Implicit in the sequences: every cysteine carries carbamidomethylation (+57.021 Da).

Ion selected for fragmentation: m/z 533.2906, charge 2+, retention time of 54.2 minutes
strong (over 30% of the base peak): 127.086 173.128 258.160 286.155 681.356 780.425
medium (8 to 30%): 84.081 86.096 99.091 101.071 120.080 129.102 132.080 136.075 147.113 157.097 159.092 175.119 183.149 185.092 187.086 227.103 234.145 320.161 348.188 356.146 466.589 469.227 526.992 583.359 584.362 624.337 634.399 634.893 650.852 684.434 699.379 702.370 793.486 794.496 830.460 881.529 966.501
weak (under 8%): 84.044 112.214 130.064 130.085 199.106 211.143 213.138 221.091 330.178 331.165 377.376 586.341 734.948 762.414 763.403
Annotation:
y1+	147.113
y2+	234.145
y3+	348.188
y5+	624.337
y6+	681.356
y7+	780.425
y8+	966.501
b2+	286.155
y1-H2O+	129.102
y1-NH3+	130.085
y3-H2O+	330.178
y3-NH3+	331.165
y7-H2O+	762.414
y7-NH3+	763.403
a2+	258.160
internal VG	157.097
internal GY	221.091
internal VGY	320.161
K-NH3 immonium	84.081
L/I immonium	86.096
Y immonium	136.075
W immonium	159.092
Match: VWVGYLNSK
Confidence: 99%
Modified residues: none | Monoisotopic mass: 1064.5655 Da | Matched intensity: 50% | Bond coverage: 7 of 8 | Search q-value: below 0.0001 | Taxon: Toxoplasma gondii

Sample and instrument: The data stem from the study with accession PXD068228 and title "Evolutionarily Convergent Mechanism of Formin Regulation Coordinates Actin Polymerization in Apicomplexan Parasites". Taxon: Toxoplasma gondii ME49. Digested with trypsin. MS instrument: Orbitrap Eclipse.